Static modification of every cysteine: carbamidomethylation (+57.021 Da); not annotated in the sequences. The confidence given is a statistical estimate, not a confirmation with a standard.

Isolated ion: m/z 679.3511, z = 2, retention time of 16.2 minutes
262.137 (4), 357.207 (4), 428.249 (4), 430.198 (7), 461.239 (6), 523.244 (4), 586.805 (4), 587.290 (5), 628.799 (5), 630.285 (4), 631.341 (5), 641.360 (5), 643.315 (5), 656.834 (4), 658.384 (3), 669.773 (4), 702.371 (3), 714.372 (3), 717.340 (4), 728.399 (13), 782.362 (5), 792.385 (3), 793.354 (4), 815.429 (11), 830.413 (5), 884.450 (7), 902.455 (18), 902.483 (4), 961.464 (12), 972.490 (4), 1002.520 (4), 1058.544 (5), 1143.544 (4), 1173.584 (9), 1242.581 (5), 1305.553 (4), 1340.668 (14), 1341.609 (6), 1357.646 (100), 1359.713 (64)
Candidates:
1. ALN[Deamidated]GVSSPVSSNPK [probable, 90%]
Molecular formula: C57H96N16O22 | Calculated monoisotopic mass: 1356.6885 Da | Precursor mass error: -0.6 ppm | Intensity explained: 19% | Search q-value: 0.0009 | From protein: Protein phosphatase 1 regulatory subunit 12C (Ppp1r12c, Q3UMT1) | Location: 397-410 | Species: Mus musculus | Measured neutral mass: 1356.688 Da | Order taken from the database: A1-L2, G4-V5, V9-K14
Assigned peaks: 587.29: y12++; 631.34: y6; 728.40: y7; 815.43: y8; 884.45: y9-H2O; 902.46: y9; 1058.54: y11; 1173.58: y12

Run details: Organism of origin: Mus musculus. Sample conditions: material: bone marrow myeloma cells; treatment: immunoprecipitation with anti-YBX1 antibody; extract: YBX1 immunoprecipitate, in-gel trypsin digest. Protease for the digest: trypsin. Precursors were fragmented using CID; instrument: Q Exactive HF.